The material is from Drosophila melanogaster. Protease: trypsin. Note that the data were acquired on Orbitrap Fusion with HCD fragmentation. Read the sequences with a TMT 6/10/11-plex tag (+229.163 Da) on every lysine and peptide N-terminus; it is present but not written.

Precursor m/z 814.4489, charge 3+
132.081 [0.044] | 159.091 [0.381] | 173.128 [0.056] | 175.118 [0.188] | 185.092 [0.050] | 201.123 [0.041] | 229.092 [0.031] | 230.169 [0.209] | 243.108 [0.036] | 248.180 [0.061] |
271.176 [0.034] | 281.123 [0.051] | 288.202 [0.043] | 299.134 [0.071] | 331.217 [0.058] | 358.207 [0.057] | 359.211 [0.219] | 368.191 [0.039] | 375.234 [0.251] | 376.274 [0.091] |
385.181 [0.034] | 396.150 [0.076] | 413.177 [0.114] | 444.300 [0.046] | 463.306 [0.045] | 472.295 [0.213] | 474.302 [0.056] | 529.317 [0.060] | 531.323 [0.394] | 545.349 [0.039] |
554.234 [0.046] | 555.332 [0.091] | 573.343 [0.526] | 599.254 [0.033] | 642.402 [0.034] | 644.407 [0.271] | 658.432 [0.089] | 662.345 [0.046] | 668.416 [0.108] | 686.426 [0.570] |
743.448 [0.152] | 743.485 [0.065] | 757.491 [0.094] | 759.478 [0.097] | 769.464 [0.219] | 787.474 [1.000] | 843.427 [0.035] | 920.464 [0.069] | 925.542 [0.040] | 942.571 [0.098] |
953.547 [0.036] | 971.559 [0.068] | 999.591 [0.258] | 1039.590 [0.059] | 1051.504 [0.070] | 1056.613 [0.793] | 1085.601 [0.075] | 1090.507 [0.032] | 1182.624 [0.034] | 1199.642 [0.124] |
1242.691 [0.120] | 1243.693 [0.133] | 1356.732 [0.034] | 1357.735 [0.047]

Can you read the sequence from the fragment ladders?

Neutral precursor mass: 2440.325 Da, from m/z 814.4489 at charge 3+.

With water plus a proton (19.018) as the starting point, the y ladder from the C-terminus reads:
y1 175.118: +156.100 = R
y2 288.202: +113.084 = L/I
y3 375.234: +87.032 = S
y4 474.302: +99.068 = V
y5 531.323: +57.021 = G
y6 644.407: +113.084 = L/I
y7 757.491: +113.084 = L/I
y9 942.571: +185.080 = a gap consistent with A + N, or G + Q
y10 999.591: +57.020 = G
y11 1056.613: +57.022 = G
y12 1242.691: +186.078 = W
y13 1356.732: +114.041 = N
Remaining mass between the last y ion and MH+: 1084.60 = residues not identified by this step

b ladder as read from the N-terminus, with a proton (1.007) as the base:
b1 359.211: +358.204 = E with the terminal +229.16
b2 472.295: +113.084 = L/I
b3 573.343: +101.048 = T
b4 686.426: +113.083 = L/I
b5 787.474: +101.048 = T
b7 971.559: +184.085 = a gap consistent with P + S
b8 1085.601: +114.042 = N
b9 1199.642: +114.041 = N

Together the steps give ELTLT(184.085 Da)NNWGG(185.080 Da)LLGVSLR, with each open stretch written as its mass. Mass does not tell L from I, so L stands for either.

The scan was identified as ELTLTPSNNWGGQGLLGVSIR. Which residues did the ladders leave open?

PS weighs 184.085, for the gap of 184.085.
QG weighs 185.080, for the gap of 185.080.
The peptide's calculated mass is 2440.328 Da.

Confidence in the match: near certain, 99%
Assignments: b5 at 787.474 | y11 at 1056.613 | b4 at 686.426 | b3 at 573.343 | y5 at 531.323 | Imm-W at 159.091 | y6 at 644.407 | y10 at 999.591 | y3 at 375.234 | b5-H2O at 769.464 | b1 at 359.211 | b2 at 472.295 | intact tag at 230.169 | y1 at 175.118 | y12 iso1 at 1243.693 | b9 at 1199.642 | y12 at 1242.691 | int. PSNN at 413.177 | b4-H2O at 668.416 | y9 at 942.571 | a5 at 759.478 | y7 at 757.491 | b3-H2O at 555.332 | a4 at 658.432 | b8 at 1085.601 | int. PSN at 299.134 | b7 at 971.559 | y11-NH3 at 1039.590 | a1 at 331.217 | y3-NH3 at 358.207 | y4 at 474.302 | int. SI-CO at 173.128 | int. PSN-H2O at 281.123 | int. PS at 185.092 | y13 iso1 at 1357.735 | a2 at 444.300 | y2 at 288.202 | int. SI at 201.123 | y9-NH3 at 925.542 | a3 at 545.349 | b7-H2O at 953.547 | int. GGQ at 243.108 | b9-NH3 at 1182.624 | y2-NH3 at 271.176 | y13 at 1356.732 | int. PSNNW at 599.254 | int. NN at 229.092